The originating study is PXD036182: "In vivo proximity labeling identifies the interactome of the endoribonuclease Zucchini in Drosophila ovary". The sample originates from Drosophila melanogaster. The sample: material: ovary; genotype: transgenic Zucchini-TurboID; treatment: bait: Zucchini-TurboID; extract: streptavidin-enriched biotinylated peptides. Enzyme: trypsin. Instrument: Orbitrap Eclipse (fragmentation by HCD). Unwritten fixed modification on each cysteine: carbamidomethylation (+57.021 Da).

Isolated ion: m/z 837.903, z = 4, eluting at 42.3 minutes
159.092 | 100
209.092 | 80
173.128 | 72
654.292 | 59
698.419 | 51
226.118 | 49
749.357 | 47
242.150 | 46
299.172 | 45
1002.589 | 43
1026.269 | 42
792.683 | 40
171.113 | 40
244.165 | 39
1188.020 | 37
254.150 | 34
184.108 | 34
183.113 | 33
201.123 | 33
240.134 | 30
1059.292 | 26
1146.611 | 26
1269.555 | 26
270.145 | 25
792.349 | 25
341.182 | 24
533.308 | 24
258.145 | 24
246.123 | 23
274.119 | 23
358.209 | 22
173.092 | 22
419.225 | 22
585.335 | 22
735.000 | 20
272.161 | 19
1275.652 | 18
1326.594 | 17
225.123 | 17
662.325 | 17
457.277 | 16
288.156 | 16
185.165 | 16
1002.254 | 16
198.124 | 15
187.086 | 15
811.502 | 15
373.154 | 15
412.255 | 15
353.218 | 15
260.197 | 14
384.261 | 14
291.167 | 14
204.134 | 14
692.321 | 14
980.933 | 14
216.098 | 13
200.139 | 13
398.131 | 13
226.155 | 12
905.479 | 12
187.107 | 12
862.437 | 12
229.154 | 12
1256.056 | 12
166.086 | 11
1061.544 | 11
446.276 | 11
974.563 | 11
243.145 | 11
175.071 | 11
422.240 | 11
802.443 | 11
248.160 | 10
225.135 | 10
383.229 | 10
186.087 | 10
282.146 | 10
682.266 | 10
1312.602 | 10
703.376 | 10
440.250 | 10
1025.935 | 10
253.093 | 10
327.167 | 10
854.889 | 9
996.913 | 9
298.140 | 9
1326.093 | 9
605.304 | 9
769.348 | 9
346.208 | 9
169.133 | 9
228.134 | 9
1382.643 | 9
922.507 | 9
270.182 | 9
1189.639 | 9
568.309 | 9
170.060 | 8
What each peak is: y2 +PK (244.17), y3 +N (358.21), y4 +V (457.28), y5 +Q (585.34), y6 +L (698.42), y7 +I (811.50), y8 +Y (974.56), y10 +GD (1146.61), y11 +E (1275.65), b4 (398.13), b16++ (854.89), b18++ +HD (980.93), b18+++ (654.29), b20+++ +LE (735.00), b22++ +GD (1188.02), b22+++ (792.35), b23++ +Y (1269.56), b24++ +I (1326.09), b25++ +L (1382.64), y2-H2O (226.16), y3-NH3 (341.18), y4-NH3 (440.25), y5-NH3 (568.31), b22+++ 13C (792.68), b24++ 13C (1326.59)
Best candidate: [Gln->pyro-Glu]-QNDGFGKRAYMGIDTAHDLEGDYILQVNPK, probability 90%
Modified residues: cyclisation to pyroglutamate on the N-terminus | Chemical formula: C147H222N40O48S | Theoretical neutral mass: 3347.5881 Da | Matched intensity: 27% | Cleavages seen: 12 of 29 | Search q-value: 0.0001 | From protein: Vitellogenin-1 (Yp1, P02843) | Measured neutral mass: 3347.583 Da | Stretches of unproven order: Q1-G4, F5-A16, H17-D18, G21-D22, P29-K30